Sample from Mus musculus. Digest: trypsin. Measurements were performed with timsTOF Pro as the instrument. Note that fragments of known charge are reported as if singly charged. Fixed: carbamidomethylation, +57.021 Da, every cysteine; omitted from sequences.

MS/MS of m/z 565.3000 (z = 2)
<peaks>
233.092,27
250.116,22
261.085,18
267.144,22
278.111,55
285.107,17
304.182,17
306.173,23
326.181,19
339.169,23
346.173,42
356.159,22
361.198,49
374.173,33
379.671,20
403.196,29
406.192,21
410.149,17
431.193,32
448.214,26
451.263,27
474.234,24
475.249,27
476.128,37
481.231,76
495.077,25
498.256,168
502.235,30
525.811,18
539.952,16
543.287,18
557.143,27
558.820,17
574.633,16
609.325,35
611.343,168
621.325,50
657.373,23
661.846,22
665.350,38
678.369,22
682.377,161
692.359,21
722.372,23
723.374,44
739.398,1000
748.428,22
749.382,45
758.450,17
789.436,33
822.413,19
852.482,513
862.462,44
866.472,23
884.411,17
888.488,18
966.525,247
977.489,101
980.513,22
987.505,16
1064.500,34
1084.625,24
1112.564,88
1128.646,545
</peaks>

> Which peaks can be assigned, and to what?
361.20 = y2, 498.26 = y3, 611.34 = y4, 306.17 = y4(2+), 682.38 = y5, 739.40 = y6, 852.48 = y7, 966.53 = y8, 278.11 = b2, 448.21 = b4, 481.23 = y3-NH3, 665.35 = y5-NH3, 722.37 = y6-NH3, 475.25 = y8-NH3(2+), 261.09 = b2-NH3, 374.17 = b3-NH3, 431.19 = b4-NH3, 250.12 = a2

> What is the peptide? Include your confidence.
YNLGAIHWR
Posterior probability: 99%

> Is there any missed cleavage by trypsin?
None present.

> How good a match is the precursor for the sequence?
Using the theoretical m/z of 565.2987, one obtains an error of +2.3 ppm.

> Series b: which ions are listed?
b2 and b4.

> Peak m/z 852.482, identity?
The identity of the m/z 852.482 peak is y7: the last 7 residues (LGAIHWR), charge 1+.